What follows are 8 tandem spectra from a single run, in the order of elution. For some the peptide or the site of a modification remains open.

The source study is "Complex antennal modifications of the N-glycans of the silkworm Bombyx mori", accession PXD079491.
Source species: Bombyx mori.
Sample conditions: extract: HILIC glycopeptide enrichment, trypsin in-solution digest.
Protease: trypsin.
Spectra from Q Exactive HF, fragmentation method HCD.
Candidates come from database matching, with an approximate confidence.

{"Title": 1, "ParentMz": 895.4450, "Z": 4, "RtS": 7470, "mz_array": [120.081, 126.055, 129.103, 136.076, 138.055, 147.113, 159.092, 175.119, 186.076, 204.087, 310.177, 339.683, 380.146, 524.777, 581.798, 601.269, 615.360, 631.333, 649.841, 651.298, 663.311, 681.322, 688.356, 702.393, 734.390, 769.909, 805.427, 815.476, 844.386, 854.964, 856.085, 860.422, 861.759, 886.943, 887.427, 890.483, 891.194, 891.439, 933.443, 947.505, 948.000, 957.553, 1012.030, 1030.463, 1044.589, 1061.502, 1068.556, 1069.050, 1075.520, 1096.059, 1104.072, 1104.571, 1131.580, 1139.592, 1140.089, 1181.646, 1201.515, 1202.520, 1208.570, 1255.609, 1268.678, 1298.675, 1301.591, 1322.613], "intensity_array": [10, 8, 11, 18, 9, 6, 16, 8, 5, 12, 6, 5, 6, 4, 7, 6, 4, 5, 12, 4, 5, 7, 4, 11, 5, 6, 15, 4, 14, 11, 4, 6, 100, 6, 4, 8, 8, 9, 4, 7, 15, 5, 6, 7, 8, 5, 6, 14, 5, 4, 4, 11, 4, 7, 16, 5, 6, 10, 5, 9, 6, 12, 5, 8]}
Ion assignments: 175.12 -> y1 | 615.36 -> y7 | 702.39 -> y8 | 815.48 -> y9 | 957.55 -> y11 | 1044.59 -> y12 | 1181.65 -> y13 | 1268.68 -> y14 | 734.39 -> y16++ | 769.91 -> y17++ | 805.43 -> y18++ | 854.96 -> y19++ | 890.48 -> y20++ | 947.51 -> y21++ | 1068.56 -> y23++ | 1104.07 -> y24++ | 1139.59 -> y25++ | 681.32 -> b6 | 844.39 -> b7 | 1030.46 -> b8 | 1202.52 -> b10 | 1301.59 -> b11 | 651.30 -> b11++ | 663.31 -> b6-H2O | 891.19 -> p-NH3++++ | 136.08 -> imm. Y | 159.09 -> imm. W | 891.44 -> p-NH3++++ iso1 | 948.00 -> y21++ iso1 | 1069.05 -> y23++ iso1 | 1140.09 -> y25++ iso1
Rank 1: EIHETAYWN(deam)GVAANQNAVAAAQSHSAAISGAAAAVR [more likely than not, 80%]; alternatively EIHETAYWNGVAANQN(deam)AVAAAQSHSAAISGAAAAVR [less likely, 5%]
The fragments leave the site open.

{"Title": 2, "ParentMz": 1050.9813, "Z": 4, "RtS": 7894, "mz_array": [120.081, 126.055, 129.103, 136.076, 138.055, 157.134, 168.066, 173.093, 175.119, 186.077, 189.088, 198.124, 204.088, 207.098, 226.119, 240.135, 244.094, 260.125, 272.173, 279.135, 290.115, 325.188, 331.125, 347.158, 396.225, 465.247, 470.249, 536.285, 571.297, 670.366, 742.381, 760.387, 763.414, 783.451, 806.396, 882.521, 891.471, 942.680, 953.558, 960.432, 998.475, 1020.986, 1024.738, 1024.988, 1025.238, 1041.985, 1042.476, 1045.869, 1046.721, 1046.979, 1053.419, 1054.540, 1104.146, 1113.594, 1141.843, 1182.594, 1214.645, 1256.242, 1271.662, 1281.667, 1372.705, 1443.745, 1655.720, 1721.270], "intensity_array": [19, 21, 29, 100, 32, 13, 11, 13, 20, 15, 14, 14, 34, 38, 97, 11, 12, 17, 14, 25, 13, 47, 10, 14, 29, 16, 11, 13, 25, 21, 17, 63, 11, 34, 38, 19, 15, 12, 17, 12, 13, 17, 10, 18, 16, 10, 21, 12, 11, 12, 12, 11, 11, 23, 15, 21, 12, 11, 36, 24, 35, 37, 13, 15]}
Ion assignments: no assignments
Rank 1: not identified

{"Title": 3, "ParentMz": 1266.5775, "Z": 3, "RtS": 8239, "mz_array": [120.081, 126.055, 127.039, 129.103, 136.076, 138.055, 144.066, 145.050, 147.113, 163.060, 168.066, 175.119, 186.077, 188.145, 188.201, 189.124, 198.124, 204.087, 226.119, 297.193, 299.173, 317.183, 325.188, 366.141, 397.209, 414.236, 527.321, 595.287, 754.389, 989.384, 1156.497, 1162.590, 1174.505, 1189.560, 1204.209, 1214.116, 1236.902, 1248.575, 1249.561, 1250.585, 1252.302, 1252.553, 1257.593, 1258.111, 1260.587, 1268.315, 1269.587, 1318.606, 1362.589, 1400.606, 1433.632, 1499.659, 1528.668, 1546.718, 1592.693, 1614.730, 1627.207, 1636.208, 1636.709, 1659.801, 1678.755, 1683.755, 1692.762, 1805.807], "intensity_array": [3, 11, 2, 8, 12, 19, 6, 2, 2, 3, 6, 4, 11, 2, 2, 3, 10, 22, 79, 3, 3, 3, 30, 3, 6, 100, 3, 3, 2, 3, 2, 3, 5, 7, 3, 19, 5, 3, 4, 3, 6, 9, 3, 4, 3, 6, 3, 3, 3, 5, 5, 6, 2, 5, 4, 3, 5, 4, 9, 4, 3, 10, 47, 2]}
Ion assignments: 189.12 -> y2 | 317.18 -> y3 | 414.24 -> y4 | 527.32 -> y5 | 989.38 -> b9 | 1174.51 -> b11 | 1400.61 -> b13 | 1614.73 -> b15 | 1499.66 -> b27++ | 1592.69 -> b29++ | 1636.21 -> b30++ | 1692.76 -> b31++ | 299.17 -> y3-H2O | 397.21 -> y4-NH3 | 1683.76 -> y16-H2O | 1156.50 -> b11-H2O | 1627.21 -> b30-H2O++ | 325.19 -> int. PQV | 120.08 -> imm. F | 136.08 -> imm. Y | 1636.71 -> b30++ iso1
Rank 1: GSYSYTNTDGKPETITYFADETGYHAQGESIPQVA [highly likely, 90%]
Monoisotopic mass: 3796.7017 Da

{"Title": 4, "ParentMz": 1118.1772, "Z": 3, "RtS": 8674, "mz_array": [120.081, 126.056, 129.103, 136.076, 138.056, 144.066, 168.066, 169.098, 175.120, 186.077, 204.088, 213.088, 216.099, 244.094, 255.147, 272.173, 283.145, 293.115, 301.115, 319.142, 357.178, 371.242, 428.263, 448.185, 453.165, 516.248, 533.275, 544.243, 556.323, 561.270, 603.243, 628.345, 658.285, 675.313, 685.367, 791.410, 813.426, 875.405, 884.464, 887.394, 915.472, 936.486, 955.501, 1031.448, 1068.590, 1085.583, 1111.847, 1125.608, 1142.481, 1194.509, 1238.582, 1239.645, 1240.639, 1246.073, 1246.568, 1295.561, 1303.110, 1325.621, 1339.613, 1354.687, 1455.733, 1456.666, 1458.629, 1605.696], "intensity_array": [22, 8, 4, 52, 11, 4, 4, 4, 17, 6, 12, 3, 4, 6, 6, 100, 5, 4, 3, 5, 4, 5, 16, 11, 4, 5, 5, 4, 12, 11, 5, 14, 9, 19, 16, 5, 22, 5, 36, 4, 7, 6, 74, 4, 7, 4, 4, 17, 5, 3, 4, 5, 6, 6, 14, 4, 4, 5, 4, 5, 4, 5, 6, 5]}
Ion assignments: 175.12 -> y1 | 272.17 -> y2 | 371.24 -> y3 | 428.26 -> y4 | 556.32 -> y5 | 685.37 -> y6 | 813.43 -> y7 | 884.46 -> y8 | 955.50 -> y9 | 1068.59 -> y10 | 1125.61 -> y11 | 1240.64 -> y12 | 1354.69 -> y13 | 1455.73 -> y14 | 1339.61 -> y24++ | 319.14 -> b3 | 448.19 -> b4 | 561.27 -> b5 | 675.31 -> b6 | 887.39 -> b8 | 1031.45 -> b10 | 1194.51 -> b11 | 1295.56 -> b12 | 1458.63 -> b13 | 1605.70 -> b14 | 255.15 -> y2-NH3 | 544.24 -> b5-NH3 | 658.29 -> b6-NH3 | 533.28 -> a5 | 213.09 -> int. PD | 216.10 -> int. TN | 244.09 -> int. NE | 293.12 -> int. YE | 301.12 -> int. GNE | 357.18 -> int. NEI | 120.08 -> imm. F | 136.08 -> imm. Y
Rank 1: FGNEINPDGSYTYFYETNN(deam)GIAAQEQGVPR [highly likely, 85%]; alternatively FGNEINPDGSYTYFYETN(deam)NGIAAQEQGVPR [less likely, 10%]
The fragments leave the site open.
Monoisotopic mass: 3351.4956 Da

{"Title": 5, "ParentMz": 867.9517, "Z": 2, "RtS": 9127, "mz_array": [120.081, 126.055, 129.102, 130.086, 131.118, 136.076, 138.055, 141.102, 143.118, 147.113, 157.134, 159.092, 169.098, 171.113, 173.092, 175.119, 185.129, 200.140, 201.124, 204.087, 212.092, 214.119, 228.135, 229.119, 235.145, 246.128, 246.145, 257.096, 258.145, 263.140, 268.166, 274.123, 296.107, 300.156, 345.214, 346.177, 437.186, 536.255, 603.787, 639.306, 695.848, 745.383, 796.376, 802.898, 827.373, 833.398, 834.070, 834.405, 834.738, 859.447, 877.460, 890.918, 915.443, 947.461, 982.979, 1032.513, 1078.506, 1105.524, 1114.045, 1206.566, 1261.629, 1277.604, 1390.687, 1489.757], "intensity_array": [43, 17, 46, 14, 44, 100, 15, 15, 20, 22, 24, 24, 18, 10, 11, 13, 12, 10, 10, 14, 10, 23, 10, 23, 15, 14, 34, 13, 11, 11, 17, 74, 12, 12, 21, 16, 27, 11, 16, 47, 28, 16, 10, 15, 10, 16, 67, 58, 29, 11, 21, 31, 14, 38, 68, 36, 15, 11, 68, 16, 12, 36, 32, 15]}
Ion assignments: 246.15 -> y2 | 345.21 -> y3 | 173.09 -> b2 | 915.44 -> b9 | 1078.51 -> b10 | 1206.57 -> b11 | 603.79 -> b11++ | 1277.60 -> b12 | 639.31 -> b12++ | 1390.69 -> b13 | 695.85 -> b13++ | 1489.76 -> b14 | 745.38 -> b14++ | 228.14 -> y2-H2O | 229.12 -> y2-NH3 | 268.17 -> b3-H2O | 300.16 -> int. LGE | 136.08 -> imm. Y
Rank 1: ATLGEADKEYQAIVNL [highly likely, 90%]
Monoisotopic mass: 1733.8836 Da

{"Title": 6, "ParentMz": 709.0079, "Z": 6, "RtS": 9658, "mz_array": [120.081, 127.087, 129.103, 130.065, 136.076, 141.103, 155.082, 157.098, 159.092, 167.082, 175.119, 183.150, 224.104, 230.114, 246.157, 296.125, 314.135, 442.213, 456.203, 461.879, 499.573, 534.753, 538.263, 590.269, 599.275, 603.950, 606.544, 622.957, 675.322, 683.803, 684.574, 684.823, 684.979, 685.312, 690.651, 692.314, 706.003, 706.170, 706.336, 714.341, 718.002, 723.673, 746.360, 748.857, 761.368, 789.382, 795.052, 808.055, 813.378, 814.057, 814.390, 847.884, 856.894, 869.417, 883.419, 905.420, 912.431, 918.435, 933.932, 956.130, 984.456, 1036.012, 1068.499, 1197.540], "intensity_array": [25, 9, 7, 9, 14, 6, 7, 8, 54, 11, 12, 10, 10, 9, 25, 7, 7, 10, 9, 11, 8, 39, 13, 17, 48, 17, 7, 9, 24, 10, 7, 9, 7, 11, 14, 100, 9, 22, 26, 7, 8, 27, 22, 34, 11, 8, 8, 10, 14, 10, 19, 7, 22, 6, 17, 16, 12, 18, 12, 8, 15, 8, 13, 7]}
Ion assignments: 175.12 -> y1 | 246.16 -> y2 | 538.26 -> y4 | 675.32 -> y5 | 746.36 -> y6 | 883.42 -> y7 | 442.21 -> y7++ | 1068.50 -> y9 | 534.75 -> y9++ | 1197.54 -> y10 | 599.28 -> y10++ | 692.31 -> y11++ | 461.88 -> y11+++ | 748.86 -> y12++ | 499.57 -> y12+++ | 813.38 -> y13++ | 856.89 -> y14++ | 905.42 -> y15++ | 603.95 -> y15+++ | 933.93 -> y16++ | 622.96 -> y16+++ | 984.46 -> y17++ | 690.65 -> b16+++ | 723.67 -> b17+++ | 761.37 -> b18+++ | 795.05 -> b19+++ | 814.06 -> b20+++ | 918.44 -> b23+++ | 956.13 -> b24+++ | 590.27 -> y10-H2O++ | 683.80 -> y11-NH3++ | 847.88 -> y14-H2O++ | 1036.01 -> b17-H3PO4++ | 706.00 -> p-H2O^6 | 706.17 -> p-NH3^6 | 127.09 -> int. GP-CO | 155.08 -> int. GP | 230.11 -> int. TQ | 296.13 -> int. PSE-H2O | 314.14 -> int. PSE | 120.08 -> imm. F | 136.08 -> imm. Y | 159.09 -> imm. W | 706.34 -> p-NH3^6 iso1 | 814.39 -> b20+++ iso1
Rank 1: RS(ph)EEPDREFEKPIFTQVLTGPSELWEGQHAHYEAR [more likely than not, 70%]

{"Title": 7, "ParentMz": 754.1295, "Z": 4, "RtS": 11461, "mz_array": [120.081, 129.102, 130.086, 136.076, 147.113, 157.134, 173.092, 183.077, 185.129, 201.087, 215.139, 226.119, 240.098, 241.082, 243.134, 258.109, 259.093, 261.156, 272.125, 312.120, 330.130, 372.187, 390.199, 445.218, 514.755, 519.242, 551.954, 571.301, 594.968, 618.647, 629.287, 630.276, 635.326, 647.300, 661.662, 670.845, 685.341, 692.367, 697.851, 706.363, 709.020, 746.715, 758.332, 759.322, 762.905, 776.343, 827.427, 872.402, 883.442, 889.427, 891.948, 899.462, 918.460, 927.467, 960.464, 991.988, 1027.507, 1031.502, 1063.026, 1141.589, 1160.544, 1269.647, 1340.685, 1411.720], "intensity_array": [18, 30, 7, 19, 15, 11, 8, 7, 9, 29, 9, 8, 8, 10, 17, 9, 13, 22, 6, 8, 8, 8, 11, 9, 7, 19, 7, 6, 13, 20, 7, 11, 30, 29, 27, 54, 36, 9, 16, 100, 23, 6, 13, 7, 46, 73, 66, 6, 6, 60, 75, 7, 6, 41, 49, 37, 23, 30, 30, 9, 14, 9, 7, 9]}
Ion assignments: 147.11 -> y1 | 261.16 -> y2 | 390.20 -> y3 | 519.24 -> y4 | 647.30 -> y5 | 776.34 -> y6 | 889.43 -> y7 | 445.22 -> y7++ | 960.46 -> y8 | 1031.50 -> y9 | 1160.54 -> y10 | 899.46 -> b7 | 514.76 -> b8++ | 1141.59 -> b9 | 571.30 -> b9++ | 1269.65 -> b10 | 635.33 -> b10++ | 1340.69 -> b11 | 670.85 -> b11++ | 1411.72 -> b12 | 706.36 -> b12++ | 762.91 -> b13++ | 827.43 -> b14++ | 551.95 -> b14+++ | 891.95 -> b15++ | 594.97 -> b15+++ | 927.47 -> b16++ | 618.65 -> b16+++ | 991.99 -> b17++ | 661.66 -> b17+++ | 1027.51 -> b18++ | 685.34 -> b18+++ | 1063.03 -> b19++ | 709.02 -> b19+++ | 746.72 -> b20+++ | 129.10 -> y1-H2O | 130.09 -> y1-NH3 | 372.19 -> y3-H2O | 629.29 -> y5-H2O | 630.28 -> y5-NH3 | 758.33 -> y6-H2O | 759.32 -> y6-NH3 | 697.85 -> b12-NH3++ | 883.44 -> b15-NH3++ | 157.13 -> int. AL-CO | 173.09 -> int. EA-CO | 183.08 -> int. EA-H2O | 185.13 -> int. AL | 201.09 -> int. EA | 215.14 -> int. LE-CO | 240.10 -> int. EQ-H2O | 241.08 -> int. EE-H2O | 243.13 -> int. LE | 258.11 -> int. EQ | 259.09 -> int. EE | 272.13 -> int. AEA | 312.12 -> int. EAE-H2O | 330.13 -> int. EAE
Rank 1: RLEAEKD(cam)ELQAALEEAEAALEQEENK [less likely, 20%]; alternatively RLEAEK(cam)DELQAALEEAEAALEQEENK [less likely, 20%]; alternatively RLEAE(cam)KDELQAALEEAEAALEQEENK [less likely, 15%]; alternatively RLE(cam)AEKDELQAALEEAEAALEQEENK [less likely, 10%]
The fragments leave the site open.

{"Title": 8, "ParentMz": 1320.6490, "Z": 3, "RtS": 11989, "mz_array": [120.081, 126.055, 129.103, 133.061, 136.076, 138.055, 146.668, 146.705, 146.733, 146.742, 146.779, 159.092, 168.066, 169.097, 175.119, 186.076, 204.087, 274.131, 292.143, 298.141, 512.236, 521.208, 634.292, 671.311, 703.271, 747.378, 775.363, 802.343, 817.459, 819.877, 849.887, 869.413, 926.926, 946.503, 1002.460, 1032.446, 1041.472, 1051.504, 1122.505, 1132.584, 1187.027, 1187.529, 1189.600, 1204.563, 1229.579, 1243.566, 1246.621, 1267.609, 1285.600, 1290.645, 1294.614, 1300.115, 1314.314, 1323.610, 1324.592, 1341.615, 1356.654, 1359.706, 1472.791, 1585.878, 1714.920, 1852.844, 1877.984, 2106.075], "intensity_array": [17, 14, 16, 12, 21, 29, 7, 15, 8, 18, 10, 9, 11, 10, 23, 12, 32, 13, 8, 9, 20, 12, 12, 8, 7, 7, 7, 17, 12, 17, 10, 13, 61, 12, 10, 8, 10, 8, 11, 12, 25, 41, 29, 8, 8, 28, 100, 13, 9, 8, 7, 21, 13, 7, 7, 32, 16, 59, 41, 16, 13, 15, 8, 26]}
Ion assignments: 175.12 -> y1 | 817.46 -> y7 | 946.50 -> y8 | 1132.58 -> y9 | 1189.60 -> y10 | 1246.62 -> y11 | 1359.71 -> y12 | 1472.79 -> y13 | 1585.88 -> y14 | 1714.92 -> y15 | 1877.98 -> y16 | 2106.08 -> y18 | 292.14 -> b3 | 703.27 -> b6 | 802.34 -> b7 | 1002.46 -> b9 | 1204.56 -> b11 | 1341.62 -> b12 | 671.31 -> b12++ | 819.88 -> b15++ | 869.41 -> b16++ | 1852.84 -> b17 | 926.93 -> b17++ | 1122.51 -> b20++ | 1187.03 -> b21++ | 1243.57 -> b22++ | 1300.12 -> b23++ | 1356.65 -> b24++ | 274.13 -> b3-H2O | 1187.53 -> b11-NH3 | 1323.61 -> b12-H2O | 1324.59 -> b12-NH3 | 169.10 -> int. PA | 298.14 -> int. PAE | 512.24 -> int. PAEVD | 521.21 -> int. PMYE | 634.29 -> int. PMYEI | 747.38 -> int. PMYEII | 136.08 -> imm. Y | 159.09 -> imm. W
Rank 1: GPHNC(cam)HVSLTTHPAEVDPMYEIIIGGWENTQSVIR isolated at M+2 [almost certain, 99%]
Monoisotopic mass: 3956.8938 Da